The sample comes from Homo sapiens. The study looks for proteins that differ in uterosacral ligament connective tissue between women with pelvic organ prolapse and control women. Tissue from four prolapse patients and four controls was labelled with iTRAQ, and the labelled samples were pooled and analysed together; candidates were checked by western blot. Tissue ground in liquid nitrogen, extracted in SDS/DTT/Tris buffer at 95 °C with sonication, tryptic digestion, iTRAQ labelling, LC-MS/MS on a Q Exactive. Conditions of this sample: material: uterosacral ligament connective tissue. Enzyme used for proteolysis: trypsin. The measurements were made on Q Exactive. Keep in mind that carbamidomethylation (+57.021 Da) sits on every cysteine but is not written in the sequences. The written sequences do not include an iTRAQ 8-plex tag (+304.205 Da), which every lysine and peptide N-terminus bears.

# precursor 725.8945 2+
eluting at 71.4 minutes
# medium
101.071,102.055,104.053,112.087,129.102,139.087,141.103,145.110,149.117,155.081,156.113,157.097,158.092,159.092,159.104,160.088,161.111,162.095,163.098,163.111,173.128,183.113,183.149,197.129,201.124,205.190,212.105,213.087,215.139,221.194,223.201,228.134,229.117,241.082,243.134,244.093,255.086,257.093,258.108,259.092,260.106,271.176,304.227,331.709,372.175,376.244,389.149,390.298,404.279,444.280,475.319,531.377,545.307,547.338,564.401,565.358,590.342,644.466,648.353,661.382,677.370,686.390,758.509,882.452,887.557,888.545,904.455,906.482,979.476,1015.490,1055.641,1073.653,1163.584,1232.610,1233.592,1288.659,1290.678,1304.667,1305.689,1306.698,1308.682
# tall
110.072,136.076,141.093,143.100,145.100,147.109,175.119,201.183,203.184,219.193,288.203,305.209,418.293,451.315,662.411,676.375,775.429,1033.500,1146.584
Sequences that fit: {"LEEVMQELR": "secure"}
Modifications: only the fixed ones; Elemental formula: C55[13C]7H107N16[15N]O20S; Calculated monoisotopic mass: 1449.7804 Da; Precursor mass error: -4.1 ppm; Intensity explained: 35%; Protein match: Coronin-1B (CORO1B, Q9BR76); Residues: 453-461; Organism: Homo sapiens; Stretches of unproven order: V4-M5, Q6-E7
Marked peaks:
imm Q	101.071
imm E	102.055
imm M	104.053
imm R-NH3	112.087
y1-NH3	158.092
y1	175.119
y2-NH3	271.176
y2	288.203
int MQE	389.149
a1	390.298
b1	418.293
y4	545.307
b2	547.338
b3	676.375
y6	775.429
y7	904.455
b5	906.482
y8-H2O	1015.490
y8	1033.500
b7-NH3	1146.584
b7	1163.584